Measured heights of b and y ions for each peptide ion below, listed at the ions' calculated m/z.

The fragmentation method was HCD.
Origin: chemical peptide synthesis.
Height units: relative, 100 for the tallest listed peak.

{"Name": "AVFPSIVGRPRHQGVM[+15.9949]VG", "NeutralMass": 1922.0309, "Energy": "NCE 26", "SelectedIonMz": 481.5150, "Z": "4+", "peaks": {"535.960": [100, "y15^3"], "754.909": [51, "y14^2"], "584.982": [50, "y16^3"], "171.113": [47, "b2"], "175.108": [20, "y2"], "803.436": [18, "y15^2"], "654.851": [15, "y12^2"], "711.393": [14, "y13^2"], "501.616": [9, "b14^3"], "318.181": [8, "b3"], "723.410": [7, "b13^2"], "771.440": [5, "b8"], "751.921": [5, "b14^2"], "482.609": [5, "b13^3"], "605.317": [4, "y11^2"], "583.651": [2, "b16^3"], "322.143": [2, "y3"], "503.609": [2, "y14^3"]}}

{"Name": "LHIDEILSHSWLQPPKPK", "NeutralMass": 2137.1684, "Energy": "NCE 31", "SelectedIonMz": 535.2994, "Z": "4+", "peaks": {"566.366": [100, "y5"], "251.150": [36, "b2"], "666.341": [30, "b11^2"], "283.687": [25, "y5^2"], "469.313": [24, "y4"], "652.859": [23, "y11^2"], "244.166": [23, "y2"], "573.301": [20, "b10^2"], "722.883": [19, "b12^2"], "608.304": [14, "b5"], "147.113": [14, "y1"], "709.401": [10, "y12^2"], "721.388": [9, "b6"], "479.261": [9, "b4"], "364.234": [9, "b3"], "887.978": [7, "y15^2"], "529.785": [6, "b9^2"], "675.702": [5, "y17^3"], "632.344": [5, "b16^3"], "372.261": [4, "y3"], "830.464": [4, "y14^2"], "786.912": [4, "b13^2"], "461.256": [3, "b8^2"]}}

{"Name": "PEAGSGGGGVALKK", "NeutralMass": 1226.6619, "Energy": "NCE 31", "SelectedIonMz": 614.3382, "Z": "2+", "peaks": {"1001.574": [100, "y12"], "227.103": [93, "b2"], "930.537": [52, "y11"], "298.140": [44, "b3"], "786.483": [31, "y9"], "501.291": [30, "y12^2"], "1130.616": [22, "y13"], "275.208": [22, "y2"], "565.812": [22, "y13^2"], "873.515": [20, "y10"], "147.113": [17, "y1"], "953.469": [15, "b12"], "840.385": [14, "b11"], "459.329": [11, "y4"], "729.462": [9, "y8"], "355.161": [9, "b4"], "769.348": [8, "b10"], "442.193": [8, "b5"], "388.292": [8, "y3"], "1081.564": [6, "b13"], "672.440": [6, "y7"], "670.279": [4, "b9"], "465.772": [3, "y11^2"]}}

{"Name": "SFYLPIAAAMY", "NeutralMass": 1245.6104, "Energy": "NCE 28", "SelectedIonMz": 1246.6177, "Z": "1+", "peaks": {"398.171": [100, "b3"], "736.370": [62, "y7"], "511.255": [28, "b4"], "608.308": [27, "b5"], "934.503": [22, "b9"], "235.108": [19, "b2"], "863.466": [16, "b8"], "792.429": [14, "b7"], "721.392": [10, "b6"], "313.122": [6, "y2"], "849.454": [6, "y8"], "526.233": [5, "y5"], "1065.544": [4, "b10"], "455.196": [2, "y4"], "384.159": [2, "y3"], "639.317": [1, "y6"], "182.081": [1, "y1"], "1012.517": [1, "y9"]}}

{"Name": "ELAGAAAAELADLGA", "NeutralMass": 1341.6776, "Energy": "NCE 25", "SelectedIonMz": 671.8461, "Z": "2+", "peaks": {"1083.532": [100, "b12"], "784.384": [51, "b9"], "147.076": [38, "y2"], "897.468": [35, "b10"], "655.341": [30, "b8"], "584.304": [28, "b7"], "260.160": [25, "y3"], "375.187": [22, "y4"], "968.505": [21, "b11"], "559.309": [19, "y6"], "243.134": [17, "b2"], "513.267": [16, "b6"], "442.230": [14, "b5"], "314.171": [12, "b3"], "1196.616": [12, "b13"], "446.225": [10, "y5"], "371.193": [7, "b4"]}}

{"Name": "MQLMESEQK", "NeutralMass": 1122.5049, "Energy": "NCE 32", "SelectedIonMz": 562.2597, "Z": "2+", "peaks": {"864.413": [100, "y7"], "260.106": [92, "b2"], "751.329": [53, "y6"], "491.246": [27, "y4"], "620.289": [27, "y5"], "373.190": [20, "b3"], "275.171": [17, "y2"], "992.472": [10, "y8"], "147.113": [6, "y1"], "404.214": [5, "y3"], "376.168": [2, "y6^2"], "496.740": [1, "y8^2"], "504.231": [1, "b4"], "633.273": [1, "b5"], "720.305": [1, "b6"], "432.710": [1, "y7^2"]}}